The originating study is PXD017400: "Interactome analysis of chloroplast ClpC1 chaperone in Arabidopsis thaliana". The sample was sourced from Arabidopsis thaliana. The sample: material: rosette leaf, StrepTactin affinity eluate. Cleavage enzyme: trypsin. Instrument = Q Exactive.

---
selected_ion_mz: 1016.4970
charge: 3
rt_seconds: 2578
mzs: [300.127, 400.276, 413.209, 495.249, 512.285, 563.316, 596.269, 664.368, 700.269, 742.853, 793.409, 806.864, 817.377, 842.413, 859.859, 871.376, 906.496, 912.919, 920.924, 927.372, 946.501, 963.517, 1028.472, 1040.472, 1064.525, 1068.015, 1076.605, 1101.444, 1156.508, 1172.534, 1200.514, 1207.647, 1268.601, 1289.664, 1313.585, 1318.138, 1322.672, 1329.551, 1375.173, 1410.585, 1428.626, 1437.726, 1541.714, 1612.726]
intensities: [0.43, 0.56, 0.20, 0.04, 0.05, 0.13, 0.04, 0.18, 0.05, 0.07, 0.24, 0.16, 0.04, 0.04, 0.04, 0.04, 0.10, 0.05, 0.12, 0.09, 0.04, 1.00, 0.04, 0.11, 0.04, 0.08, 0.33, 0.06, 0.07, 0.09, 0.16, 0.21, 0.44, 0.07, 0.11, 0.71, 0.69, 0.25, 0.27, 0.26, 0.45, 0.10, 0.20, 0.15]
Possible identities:
  NNAIVC(pam)NIGHFDNEIDMLGLETYPGVK | 70%
Observed mass: 3046.469 Da
Ion assignments:
m/z 963.517: y9
m/z 1318.138: y23++
m/z 1322.672: y12
m/z 1268.601: y22++
m/z 300.127: b3
m/z 1076.605: y10
m/z 793.409: y7
m/z 1207.647: y11
m/z 664.368: y6
m/z 806.864: b14++
m/z 1612.726: b14
m/z 563.316: y5
m/z 920.924: b16++
m/z 906.496: y8
m/z 1068.015: y19++
m/z 512.285: b5
m/z 946.501: y9-NH3